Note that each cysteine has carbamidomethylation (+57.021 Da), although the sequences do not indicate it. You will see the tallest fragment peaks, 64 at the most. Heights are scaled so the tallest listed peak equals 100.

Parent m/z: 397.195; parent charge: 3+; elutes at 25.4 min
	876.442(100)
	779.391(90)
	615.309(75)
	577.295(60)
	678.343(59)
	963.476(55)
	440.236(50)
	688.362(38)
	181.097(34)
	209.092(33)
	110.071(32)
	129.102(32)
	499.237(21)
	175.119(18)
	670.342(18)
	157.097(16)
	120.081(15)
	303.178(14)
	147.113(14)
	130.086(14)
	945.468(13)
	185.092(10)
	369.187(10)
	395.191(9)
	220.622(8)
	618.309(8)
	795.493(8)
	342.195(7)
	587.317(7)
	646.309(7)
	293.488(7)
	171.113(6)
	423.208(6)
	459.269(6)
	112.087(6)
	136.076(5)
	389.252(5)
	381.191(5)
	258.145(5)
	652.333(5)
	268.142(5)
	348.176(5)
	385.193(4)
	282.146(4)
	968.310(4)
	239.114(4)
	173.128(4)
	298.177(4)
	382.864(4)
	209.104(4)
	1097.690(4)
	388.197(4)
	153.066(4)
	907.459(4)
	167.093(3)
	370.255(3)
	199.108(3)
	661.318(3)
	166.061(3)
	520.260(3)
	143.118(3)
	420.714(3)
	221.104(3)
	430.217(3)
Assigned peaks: {"175.119": "y1", "303.178": "y2", "440.236": "y3", "220.622": "y3²⁺", "577.295": "y4", "678.343": "y5", "779.391": "y6", "876.442": "y7", "963.476": "y8", "423.208": "y3-NH3", "661.318": "y5-NH3", "381.191": "y6-H2O²⁺", "430.217": "y7-NH3²⁺", "945.468": "y8-H2O", "209.092": "b2-H2O", "199.108": "a2", "157.097": "internal-PS-CO", "185.092": "internal-PS", "221.104": "internal-TH-H2O", "239.114": "internal-TH", "282.146": "internal-PSP", "110.071": "imm. H", "112.087": "imm. R-NH3"}
Rank 1: EPSPTTHHQR
Reliability: 99%
Next best: -
Elemental formula: C49H76N18O17
Cleavages seen: 8 of 9
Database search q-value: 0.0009

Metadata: The digestion used trypsin. Which instrument? Orbitrap Exploris 480.